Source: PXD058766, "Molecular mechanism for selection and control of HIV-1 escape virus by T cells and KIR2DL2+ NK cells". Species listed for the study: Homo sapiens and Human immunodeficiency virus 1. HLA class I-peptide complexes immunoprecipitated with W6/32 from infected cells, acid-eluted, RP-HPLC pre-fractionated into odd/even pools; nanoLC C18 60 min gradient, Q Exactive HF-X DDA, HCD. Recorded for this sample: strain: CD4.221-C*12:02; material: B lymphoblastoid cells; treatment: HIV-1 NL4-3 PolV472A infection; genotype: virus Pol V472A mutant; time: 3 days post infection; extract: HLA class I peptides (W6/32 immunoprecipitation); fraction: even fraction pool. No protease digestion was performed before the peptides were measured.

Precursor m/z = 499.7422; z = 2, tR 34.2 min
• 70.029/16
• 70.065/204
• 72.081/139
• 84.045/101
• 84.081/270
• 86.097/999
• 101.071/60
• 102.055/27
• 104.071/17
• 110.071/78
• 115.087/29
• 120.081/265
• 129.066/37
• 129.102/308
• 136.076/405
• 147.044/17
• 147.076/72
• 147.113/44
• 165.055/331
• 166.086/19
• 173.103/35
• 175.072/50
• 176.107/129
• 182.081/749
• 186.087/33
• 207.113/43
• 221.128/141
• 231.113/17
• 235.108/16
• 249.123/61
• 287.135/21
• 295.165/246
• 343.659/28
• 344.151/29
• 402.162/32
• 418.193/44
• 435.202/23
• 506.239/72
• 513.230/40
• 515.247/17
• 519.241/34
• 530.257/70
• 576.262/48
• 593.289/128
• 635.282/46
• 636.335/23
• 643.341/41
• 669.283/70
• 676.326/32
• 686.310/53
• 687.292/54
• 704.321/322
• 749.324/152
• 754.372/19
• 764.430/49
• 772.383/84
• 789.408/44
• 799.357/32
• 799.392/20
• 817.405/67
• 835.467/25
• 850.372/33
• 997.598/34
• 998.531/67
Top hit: SSKDTGQLY - confident, 99%
Elemental formula: C42H67N11O17
Precursor mass error: -1.8 ppm
Source protein: Ran-binding protein 3 (RANBP3, Q9H6Z4)
Location: 493-501
Marked peaks: 86.097 imm(L/I), 182.081 y(1), 136.076 imm(Y), 704.321 b(7), 84.081 imm(K-NH3), 295.165 y(2), 84.045 imm(Q-NH3), 147.076 a(2), 817.405 b(8), 101.071 imm(Q), 687.292 b(7)-NH3, 686.310 b(7)-H2O, 175.072 b(2), 576.262 b(6), 418.193 b(4), 789.408 a(8), 519.241 b(5), 186.087 int(GQ), 402.162 int(DTGQ), 676.326 a(7), 344.151 b(7)-NH3²⁺, 343.659 b(7)-H2O²⁺, 287.135 int(TGQ), 799.392 b(8)-H2O
Likely co-fragmented peptide: FTNEAREM, 2+, precursor 499.22. Ions: 249.123 b(2), 435.202 y(3), 506.239 y(4), 635.282 y(5), 749.324 y(6), 850.372 y(7)